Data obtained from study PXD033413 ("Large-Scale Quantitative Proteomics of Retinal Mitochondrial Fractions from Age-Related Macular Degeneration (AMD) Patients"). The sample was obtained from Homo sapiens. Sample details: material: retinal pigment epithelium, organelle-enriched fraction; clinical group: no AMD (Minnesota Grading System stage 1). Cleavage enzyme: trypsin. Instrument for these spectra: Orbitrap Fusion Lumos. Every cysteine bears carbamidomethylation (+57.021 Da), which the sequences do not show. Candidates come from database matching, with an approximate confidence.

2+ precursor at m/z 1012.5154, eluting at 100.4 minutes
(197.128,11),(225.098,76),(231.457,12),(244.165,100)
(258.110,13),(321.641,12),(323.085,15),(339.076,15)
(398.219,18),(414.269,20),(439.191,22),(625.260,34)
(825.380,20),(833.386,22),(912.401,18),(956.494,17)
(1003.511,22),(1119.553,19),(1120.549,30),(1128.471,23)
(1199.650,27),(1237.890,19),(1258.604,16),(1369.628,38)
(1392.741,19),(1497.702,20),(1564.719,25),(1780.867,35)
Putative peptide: HSVDGESLSSELQQLGLPK 99%
Formula: C86H142N24O32; Calculated mass: 2023.0222 Da; Precursor mass error: -2.9 ppm; Intensity explained: 63%; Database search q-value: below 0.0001; Organism: Homo sapiens; Neutral mass: 2023.016 Da
Peak identities: 244.165 (y2), 225.098 (b2), 1369.628 (b13), 1780.867 (b17), 625.260 (b6), 1199.650 (y11), 1128.471 (b11), 439.191 (b4), 1003.511 (precursor-H2O(2+)), 825.380 (b8), 1497.702 (b14), 414.269 (y4), 912.401 (b9)